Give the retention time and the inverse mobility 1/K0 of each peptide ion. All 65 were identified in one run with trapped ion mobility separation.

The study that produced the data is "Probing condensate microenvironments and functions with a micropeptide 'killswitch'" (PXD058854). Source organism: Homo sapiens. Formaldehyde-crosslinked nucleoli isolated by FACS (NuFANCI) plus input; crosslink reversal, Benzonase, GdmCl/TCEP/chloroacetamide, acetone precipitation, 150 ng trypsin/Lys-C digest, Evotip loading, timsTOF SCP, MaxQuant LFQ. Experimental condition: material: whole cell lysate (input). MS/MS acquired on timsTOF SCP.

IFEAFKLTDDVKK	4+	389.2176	35.6	0.746
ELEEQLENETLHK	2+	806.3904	27.6	1.067
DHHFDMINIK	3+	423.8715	29.3	0.760
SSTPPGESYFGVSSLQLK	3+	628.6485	43.0	0.894
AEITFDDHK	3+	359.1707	18.1	0.659
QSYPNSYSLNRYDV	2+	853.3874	32.4	1.075
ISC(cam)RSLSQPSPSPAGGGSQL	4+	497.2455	25.6	0.816
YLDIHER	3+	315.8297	17.2	0.668
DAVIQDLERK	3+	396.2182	25.7	0.687
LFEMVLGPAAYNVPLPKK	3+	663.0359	50.7	0.945
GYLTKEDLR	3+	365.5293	18.7	0.698
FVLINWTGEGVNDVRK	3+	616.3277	43.9	0.892
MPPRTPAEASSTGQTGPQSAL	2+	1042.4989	26.2	1.164
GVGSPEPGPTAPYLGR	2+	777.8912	30.1	1.014
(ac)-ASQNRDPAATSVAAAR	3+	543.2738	17.6	0.834
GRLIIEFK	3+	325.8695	32.5	0.668
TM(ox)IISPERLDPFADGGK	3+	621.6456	42.0	0.836
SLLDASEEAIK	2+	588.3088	33.8	0.903
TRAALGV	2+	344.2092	18.4	0.700
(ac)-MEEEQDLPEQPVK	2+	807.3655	32.4	1.052
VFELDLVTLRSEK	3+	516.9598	44.4	0.786
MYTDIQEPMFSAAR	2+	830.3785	38.9	1.058
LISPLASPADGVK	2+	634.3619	34.2	0.933
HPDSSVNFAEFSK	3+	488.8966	28.7	0.788
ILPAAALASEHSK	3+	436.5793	26.0	0.794
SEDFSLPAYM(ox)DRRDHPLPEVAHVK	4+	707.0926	36.5	0.939
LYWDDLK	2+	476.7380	36.0	0.815
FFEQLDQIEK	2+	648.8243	38.5	0.947
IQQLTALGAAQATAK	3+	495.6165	30.7	0.811
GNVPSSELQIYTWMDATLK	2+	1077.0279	56.9	1.208
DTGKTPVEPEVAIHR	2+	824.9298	21.8	1.060
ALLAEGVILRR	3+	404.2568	35.6	0.744
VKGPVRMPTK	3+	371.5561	13.6	0.718
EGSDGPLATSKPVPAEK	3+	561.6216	18.6	0.829
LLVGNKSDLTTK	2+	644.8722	20.8	0.971
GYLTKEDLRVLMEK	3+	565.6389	36.4	0.848
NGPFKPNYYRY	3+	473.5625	25.0	0.770
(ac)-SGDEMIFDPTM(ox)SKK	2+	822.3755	35.0	1.055
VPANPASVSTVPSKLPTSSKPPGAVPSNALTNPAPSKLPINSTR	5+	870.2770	37.9	1.120
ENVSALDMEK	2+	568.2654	23.0	0.871
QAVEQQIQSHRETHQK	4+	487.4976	11.4	0.740
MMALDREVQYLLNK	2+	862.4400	47.8	1.125
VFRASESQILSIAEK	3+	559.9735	36.8	0.790
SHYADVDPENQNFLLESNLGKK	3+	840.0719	35.8	1.032
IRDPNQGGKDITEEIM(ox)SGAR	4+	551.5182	31.3	0.840
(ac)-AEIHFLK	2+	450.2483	31.3	0.809
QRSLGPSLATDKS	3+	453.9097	18.0	0.707
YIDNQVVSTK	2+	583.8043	18.6	0.880
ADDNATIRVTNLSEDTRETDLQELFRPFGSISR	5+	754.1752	51.6	0.954
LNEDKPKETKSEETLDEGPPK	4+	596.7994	14.5	0.897
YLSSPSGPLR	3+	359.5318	19.7	0.710
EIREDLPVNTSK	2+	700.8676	21.7	0.967
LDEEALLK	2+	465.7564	29.3	0.787
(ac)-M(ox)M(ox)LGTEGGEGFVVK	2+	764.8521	36.7	1.055
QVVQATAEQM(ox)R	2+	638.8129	12.8	0.917
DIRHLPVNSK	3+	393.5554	16.1	0.715
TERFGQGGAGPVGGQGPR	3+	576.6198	17.3	0.794
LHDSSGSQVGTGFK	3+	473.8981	15.3	0.731
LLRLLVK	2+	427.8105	29.6	0.804
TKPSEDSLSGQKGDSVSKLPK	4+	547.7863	16.4	0.835
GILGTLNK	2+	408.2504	27.8	0.757
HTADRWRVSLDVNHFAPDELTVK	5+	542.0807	40.1	0.833
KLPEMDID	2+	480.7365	30.5	0.788
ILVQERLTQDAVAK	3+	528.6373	27.7	0.817
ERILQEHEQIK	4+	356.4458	15.3	0.684